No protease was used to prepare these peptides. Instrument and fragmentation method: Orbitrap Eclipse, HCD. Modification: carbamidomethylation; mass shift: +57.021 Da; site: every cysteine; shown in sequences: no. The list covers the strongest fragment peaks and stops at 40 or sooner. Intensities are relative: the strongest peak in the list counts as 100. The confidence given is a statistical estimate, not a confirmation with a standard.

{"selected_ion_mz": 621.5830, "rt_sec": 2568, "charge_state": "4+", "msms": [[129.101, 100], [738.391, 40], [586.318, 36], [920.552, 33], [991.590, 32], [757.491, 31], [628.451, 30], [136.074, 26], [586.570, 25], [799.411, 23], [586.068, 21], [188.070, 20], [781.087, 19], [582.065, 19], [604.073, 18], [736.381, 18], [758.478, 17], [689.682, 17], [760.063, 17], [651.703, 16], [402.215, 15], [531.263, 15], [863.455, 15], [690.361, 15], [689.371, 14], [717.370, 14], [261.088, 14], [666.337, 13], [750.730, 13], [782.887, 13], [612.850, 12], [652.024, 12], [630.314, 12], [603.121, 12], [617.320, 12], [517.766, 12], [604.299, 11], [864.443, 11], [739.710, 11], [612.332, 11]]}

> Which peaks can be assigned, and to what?
y5 628.451
y6 +E 757.491
y7 +Y 920.552
y8 +A 991.590
y13 2+ 799.411
y14 2+ +K 863.455
y16 3+ +VK 651.703
y18 3+ +ME 738.391
y19 3+ +K 781.087
y19 4+ 586.068
b4 402.215
b5 +E 531.263
p-NH3 4+ 617.320
Y immonium 136.074
y19 4+ 13C 586.318
y19 4+ 13C2 586.570

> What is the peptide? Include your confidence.
AAKMEVKKCVDTMAYEKRVLI
Match confidence: almost certain